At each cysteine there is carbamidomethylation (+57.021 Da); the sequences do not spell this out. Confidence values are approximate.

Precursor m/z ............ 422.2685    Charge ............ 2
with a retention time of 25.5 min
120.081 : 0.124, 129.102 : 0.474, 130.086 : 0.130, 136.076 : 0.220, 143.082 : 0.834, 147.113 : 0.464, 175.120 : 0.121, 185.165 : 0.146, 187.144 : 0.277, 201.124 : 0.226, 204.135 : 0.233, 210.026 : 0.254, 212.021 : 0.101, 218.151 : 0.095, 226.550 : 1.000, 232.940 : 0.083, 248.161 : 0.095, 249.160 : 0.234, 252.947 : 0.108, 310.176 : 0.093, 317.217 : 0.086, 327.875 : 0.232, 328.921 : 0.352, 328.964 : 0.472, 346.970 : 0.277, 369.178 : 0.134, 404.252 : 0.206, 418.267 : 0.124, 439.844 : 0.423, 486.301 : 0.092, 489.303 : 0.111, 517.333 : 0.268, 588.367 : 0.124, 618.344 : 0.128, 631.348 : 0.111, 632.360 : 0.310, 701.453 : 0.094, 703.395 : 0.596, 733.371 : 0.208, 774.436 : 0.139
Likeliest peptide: AAIVAAVTK [99%]
Modifications: none
Calculated mass: 842.5226 Da
Error: -0.1 ppm
Share of listed intensity explained: 27%
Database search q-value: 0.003
Source protein: 60S ribosomal protein L6 (FOMPIDRAFT_1022302, S8EKC1)
Neutral mass: 842.522 Da
Cleavage: one end was not made by the enzyme
Fragment annotation:
* 129.102 = y1-H2O
* 130.086 = y1-NH3
* 143.082 = b2
* 147.113 = y1
* 201.124 = y4-NH3 2+
* 248.161 = y2
* 418.267 = y4
* 489.303 = y5
* 588.367 = y6
* 701.453 = y7

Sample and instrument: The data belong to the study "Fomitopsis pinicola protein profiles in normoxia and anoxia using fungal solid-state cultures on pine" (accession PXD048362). Species of origin: Fomitopsis pinicola. Shotgun proteomics compared the brown-rot fungus Fomitopsis pinicola grown in solid-state culture on pine wood under normoxia (air) and anoxia (nitrogen). The aim was to characterise the molecular changes, including wood-degrading enzymes, induced by each atmosphere. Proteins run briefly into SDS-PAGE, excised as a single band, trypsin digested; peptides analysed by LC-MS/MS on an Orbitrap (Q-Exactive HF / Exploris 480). Cleavage enzyme: trypsin. Which instrument? Orbitrap Exploris 480.